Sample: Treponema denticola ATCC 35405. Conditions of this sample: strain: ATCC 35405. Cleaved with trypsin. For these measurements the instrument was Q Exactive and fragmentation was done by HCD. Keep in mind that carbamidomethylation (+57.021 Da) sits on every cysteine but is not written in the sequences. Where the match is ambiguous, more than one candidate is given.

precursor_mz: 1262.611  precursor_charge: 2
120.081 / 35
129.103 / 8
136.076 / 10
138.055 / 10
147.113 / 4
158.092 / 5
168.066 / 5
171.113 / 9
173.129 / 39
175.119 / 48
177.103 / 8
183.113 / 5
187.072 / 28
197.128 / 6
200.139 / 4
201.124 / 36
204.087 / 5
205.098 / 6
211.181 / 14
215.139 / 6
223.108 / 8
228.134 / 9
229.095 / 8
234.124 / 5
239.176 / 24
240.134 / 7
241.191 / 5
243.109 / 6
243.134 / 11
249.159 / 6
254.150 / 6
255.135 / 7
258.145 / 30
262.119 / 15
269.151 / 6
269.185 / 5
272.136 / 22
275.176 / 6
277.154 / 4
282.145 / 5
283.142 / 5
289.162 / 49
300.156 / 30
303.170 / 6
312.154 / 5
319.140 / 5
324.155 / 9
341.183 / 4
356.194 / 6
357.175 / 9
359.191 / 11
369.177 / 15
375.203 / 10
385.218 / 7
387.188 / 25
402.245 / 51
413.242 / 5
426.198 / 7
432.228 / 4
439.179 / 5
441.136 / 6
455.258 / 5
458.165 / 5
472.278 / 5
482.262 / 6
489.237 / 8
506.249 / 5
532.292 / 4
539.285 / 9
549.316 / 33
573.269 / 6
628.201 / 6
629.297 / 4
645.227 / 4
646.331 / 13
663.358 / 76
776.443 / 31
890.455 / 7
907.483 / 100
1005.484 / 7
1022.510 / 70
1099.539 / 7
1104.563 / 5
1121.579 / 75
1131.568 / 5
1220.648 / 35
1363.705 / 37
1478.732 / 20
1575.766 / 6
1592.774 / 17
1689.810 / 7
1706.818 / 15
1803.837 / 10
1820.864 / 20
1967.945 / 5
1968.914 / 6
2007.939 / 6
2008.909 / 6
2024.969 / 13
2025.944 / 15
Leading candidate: SLGELGFNNNDE[Methyl]VVDMINFINR
Certainty: 90%
Modifications: methylation on E12
Backbone bonds with an ion: 20 of 21
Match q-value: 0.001
Protein match: HEAT repeat domain-containing protein (TDE_2349, Q73K73)
Residues: 146-167
Residues the ladder does not order: S1-L2
Annotated peaks: 907.483 -> y_7+, 663.358 -> y_5+, 1121.579 -> y_9+, 1022.510 -> y_8+, 402.245 -> y_3+, 289.162 -> y_2+, 175.119 -> y_1+, 173.129 -> a_2+, 1363.705 -> y_11+, 201.124 -> b_2+, 1220.648 -> y_10+, 120.081 -> immonium F, 549.316 -> y_4+, 776.443 -> y_6+, 300.156 -> internal-LGE, 258.145 -> b_3+, 187.072 -> internal-GE, 387.188 -> b_4+, 272.136 -> y_2-NH3+, 1478.732 -> y_12+, 1820.864 -> y_15+, 1592.774 -> y_13+, 369.177 -> b_4-H2O+, 1706.818 -> y_14+, 262.119 -> internal-FN, 646.331 -> y_5-NH3+, 2024.969 -> y_17+, 243.134 -> internal-EL, 359.191 -> a_4+, 375.203 -> internal-INF, 1803.837 -> y_15-NH3+, 539.285 -> b_6-H2O+, 228.134 -> internal-IN, 171.113 -> internal-LG, 357.175 -> internal-GELG, 177.103 -> internal-GF-CO, 229.095 -> internal-NN, 240.134 -> b_3-H2O+, 890.455 -> y_7-NH3+, 385.218 -> y_3-NH3+, 1005.484 -> y_8-NH3+, 482.262 -> b_5-H2O+, 205.098 -> internal-GF, 2007.939 -> y_17-NH3+, 215.139 -> internal-EL-CO, 158.092 -> y_1-NH3+, 183.113 -> b_2-H2O+, 319.140 -> internal-GFN, 282.145 -> internal-LGE-H2O, 413.242 -> internal-LGEL, 234.124 -> internal-FN-CO, 1967.945 -> y_16+, 458.165 -> internal-NNND, 532.292 -> y_4-NH3+, 432.228 -> internal-LGFN, 200.139 -> internal-IN-CO